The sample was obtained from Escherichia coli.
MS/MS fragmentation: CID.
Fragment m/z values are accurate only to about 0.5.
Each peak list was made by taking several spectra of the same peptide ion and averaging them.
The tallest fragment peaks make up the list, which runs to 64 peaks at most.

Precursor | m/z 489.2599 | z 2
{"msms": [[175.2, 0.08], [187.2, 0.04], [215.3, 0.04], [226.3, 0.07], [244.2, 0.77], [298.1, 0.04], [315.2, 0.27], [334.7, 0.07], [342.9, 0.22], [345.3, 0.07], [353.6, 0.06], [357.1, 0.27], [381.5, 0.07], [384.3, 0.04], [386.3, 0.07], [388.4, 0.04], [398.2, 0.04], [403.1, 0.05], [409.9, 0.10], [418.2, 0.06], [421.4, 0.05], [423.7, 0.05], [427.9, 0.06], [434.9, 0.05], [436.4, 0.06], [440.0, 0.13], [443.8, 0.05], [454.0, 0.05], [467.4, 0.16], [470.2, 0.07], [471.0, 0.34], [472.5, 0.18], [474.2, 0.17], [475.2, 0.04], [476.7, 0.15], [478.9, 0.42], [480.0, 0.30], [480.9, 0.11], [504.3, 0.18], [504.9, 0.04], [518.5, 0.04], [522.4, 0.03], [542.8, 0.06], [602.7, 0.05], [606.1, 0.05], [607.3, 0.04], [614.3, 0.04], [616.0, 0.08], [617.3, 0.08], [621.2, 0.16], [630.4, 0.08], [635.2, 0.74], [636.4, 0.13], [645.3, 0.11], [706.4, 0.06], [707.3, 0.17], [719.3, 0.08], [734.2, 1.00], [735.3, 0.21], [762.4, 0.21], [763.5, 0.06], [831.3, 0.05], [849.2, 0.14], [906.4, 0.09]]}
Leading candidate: AGDVMFIPK (99%)
PTMs: none; Chemical formula: C45H72N10O12S; Theoretical neutral mass: 976.5052 Da; Share of listed intensity explained: 43%; Cleavages seen: 6 of 8; Species: Escherichia coli
Fragment annotation: 244.2 y2, 342.9 b4, 357.1 y3, 474.2 b5, 475.2 b5 M+1, 504.3 y4, 621.2 b6, 635.2 y5, 734.2 y6 or b7, 849.2 y7, 906.4 y8